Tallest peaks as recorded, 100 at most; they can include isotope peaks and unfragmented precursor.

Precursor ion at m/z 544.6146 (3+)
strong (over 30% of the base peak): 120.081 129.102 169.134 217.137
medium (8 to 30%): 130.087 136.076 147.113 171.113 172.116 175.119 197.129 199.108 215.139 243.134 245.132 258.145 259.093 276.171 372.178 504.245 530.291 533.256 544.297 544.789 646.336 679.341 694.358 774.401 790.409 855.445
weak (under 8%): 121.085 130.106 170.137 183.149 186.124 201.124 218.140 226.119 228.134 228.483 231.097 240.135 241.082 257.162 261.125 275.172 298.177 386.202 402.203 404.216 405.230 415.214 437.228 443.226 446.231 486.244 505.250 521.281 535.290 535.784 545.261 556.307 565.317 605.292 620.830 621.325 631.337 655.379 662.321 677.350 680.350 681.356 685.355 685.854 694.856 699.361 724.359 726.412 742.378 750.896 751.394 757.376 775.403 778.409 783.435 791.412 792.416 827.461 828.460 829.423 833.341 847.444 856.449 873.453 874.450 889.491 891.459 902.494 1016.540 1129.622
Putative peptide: MLEELNKQIEEQK
Estimated confidence: 0.99
Elemental formula: C69H118N18O25S; Theoretical neutral mass: 1630.8236 Da; Error: -1.0 ppm; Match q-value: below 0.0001; Species: Homo sapiens; Observed mass: 1630.822 Da
Peak labels:
- y1, 147.113
- y2, 275.172
- y3, 404.216
- y4, 533.256
- y5, 646.336
- y6, 774.401
- y7, 902.494
- y8, 1016.540
- y9, 1129.622
- y9++, 565.317
- y11++, 694.358
- y12++, 750.896
- b2, 245.132
- b11++, 679.341
- y1-H2O, 129.102
- y1-NH3, 130.087
- y2-H2O, 257.162
- y2-NH3, 258.145
- y3-H2O, 386.202
- y6-NH3, 757.376
- y9-H2O++, 556.307
- y10-H2O++, 620.830
- y11-H2O++, 685.355
- y12-NH3++, 742.378
- a2, 217.137
- int. LEE, 372.178
- y1-H2O iso1, 130.106
- a2 iso1, 218.140
- y11-H2O++ iso1, 685.854
- y11++ iso1, 694.856
- y12++ iso1, 751.394
- y6 iso1, 775.403
Probably mixed in: KENALVQM[Oxidation]ADGNQAQLAMSHLNGHK, 5+, precursor 545.07. Ions: b4 443.226, b6 655.379, b7 783.435, y7 792.416

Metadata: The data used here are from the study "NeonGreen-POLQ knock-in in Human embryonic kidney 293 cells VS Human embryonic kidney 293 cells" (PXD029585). This one is from Homo sapiens. The sample: strain: HEK-293T; material: nuclear extract; extract: mNeonGreen-Trap immunoprecipitation. The digestion used trypsin. For these measurements the instrument was Orbitrap Exploris 480 and fragmentation was done by HCD.